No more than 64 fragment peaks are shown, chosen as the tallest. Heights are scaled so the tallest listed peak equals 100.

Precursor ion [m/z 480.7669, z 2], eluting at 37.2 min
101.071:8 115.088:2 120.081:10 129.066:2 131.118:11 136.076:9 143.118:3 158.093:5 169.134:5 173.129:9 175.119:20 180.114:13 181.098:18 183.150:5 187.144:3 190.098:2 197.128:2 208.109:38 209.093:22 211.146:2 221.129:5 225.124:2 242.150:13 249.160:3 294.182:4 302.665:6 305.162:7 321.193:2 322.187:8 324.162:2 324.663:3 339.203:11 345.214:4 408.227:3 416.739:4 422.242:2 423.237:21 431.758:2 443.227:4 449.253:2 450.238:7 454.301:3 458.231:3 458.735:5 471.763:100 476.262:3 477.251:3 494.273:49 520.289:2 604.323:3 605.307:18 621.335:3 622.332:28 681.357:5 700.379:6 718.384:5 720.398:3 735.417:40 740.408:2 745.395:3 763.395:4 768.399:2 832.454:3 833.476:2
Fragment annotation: [(175.119, "y1"), (322.187, "y2"), (423.237, "y3"), (494.273, "y4"), (622.332, "y5"), (735.417, "y6"), (416.739, "y7++"), (339.203, "b3"), (158.093, "y1-NH3"), (305.162, "y2-NH3"), (476.262, "y4-H2O"), (477.251, "y4-NH3"), (604.323, "y5-H2O"), (605.307, "y5-NH3"), (302.665, "y5-H2O++"), (718.384, "y6-NH3"), (408.227, "y7-NH3++"), (208.109, "b2-H2O"), (209.093, "b2-NH3"), (321.193, "b3-H2O"), (449.253, "b4-H2O"), (450.238, "b4-NH3"), (520.289, "b5-H2O"), (621.335, "b6-H2O"), (768.399, "b7-H2O"), (101.071, "a1"), (471.763, "precursor-H2O++"), (183.150, "int. PL-CO"), (211.146, "int. PL"), (242.150, "int. LQ"), (120.081, "imm F")]
Suggested sequence: QPLQATFR
Probability: 99%
Modifications: none
Calculated mass: 959.5189 Da
Error: +0.4 ppm
Bond coverage: 7 of 7
Neutral mass: 959.519 Da

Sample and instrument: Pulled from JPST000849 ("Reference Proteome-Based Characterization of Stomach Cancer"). The biological material was derived from Homo sapiens. Experimental condition: strain: MKN-74; material: cells; health: stomach cancer; fraction: fraction 7. The proteins had been digested by trypsin. The instrument in this experiment was Q Exactive; ions were fragmented by HCD.